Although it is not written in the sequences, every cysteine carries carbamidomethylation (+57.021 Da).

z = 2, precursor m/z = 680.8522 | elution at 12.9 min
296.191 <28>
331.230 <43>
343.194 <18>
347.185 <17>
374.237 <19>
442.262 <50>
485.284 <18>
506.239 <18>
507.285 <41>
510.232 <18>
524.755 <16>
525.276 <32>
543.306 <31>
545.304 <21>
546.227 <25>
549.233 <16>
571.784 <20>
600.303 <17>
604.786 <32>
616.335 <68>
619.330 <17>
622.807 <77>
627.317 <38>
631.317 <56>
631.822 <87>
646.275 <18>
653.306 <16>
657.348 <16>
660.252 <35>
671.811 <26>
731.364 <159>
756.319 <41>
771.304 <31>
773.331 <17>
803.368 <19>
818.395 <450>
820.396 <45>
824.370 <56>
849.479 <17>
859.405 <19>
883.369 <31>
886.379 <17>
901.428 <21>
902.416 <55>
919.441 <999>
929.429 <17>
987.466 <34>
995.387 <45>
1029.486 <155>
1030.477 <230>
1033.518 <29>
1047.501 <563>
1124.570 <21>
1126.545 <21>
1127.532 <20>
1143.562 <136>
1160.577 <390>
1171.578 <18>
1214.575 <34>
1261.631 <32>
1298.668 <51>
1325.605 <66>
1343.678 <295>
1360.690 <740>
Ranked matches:
1) VTLQTSDNQNIK (near certain, 99%)
Modified residues: none | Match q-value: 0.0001 | Organism: Periconia digitata | Observed mass: 1359.690 Da | Specificity: one end was not made by the enzyme
Explained peaks: 374.237 -> y3, 616.335 -> y5, 731.364 -> y6, 818.395 -> y7, 919.441 -> y8, 1047.501 -> y9, 1160.577 -> y10, 1261.631 -> y11, 631.317 -> y11(2+), 442.262 -> b4, 543.306 -> b5, 859.405 -> b8, 987.466 -> b9, 901.428 -> y8-H2O, 902.416 -> y8-NH3, 1029.486 -> y9-H2O, 1030.477 -> y9-NH3, 1143.562 -> y10-NH3, 571.784 -> y10-H2O(2+), 622.807 -> y11-NH3(2+), 296.191 -> b3-H2O, 1360.690 -> parent, 343.194 -> int TLQ, 631.822 -> y11(2+) 13C

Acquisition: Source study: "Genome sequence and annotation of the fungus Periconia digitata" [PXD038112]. Species of origin: Periconia digitata. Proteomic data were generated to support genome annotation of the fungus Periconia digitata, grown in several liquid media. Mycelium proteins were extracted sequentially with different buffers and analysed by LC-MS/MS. For digestion, trypsin was used. MS instrument: timsTOF Pro.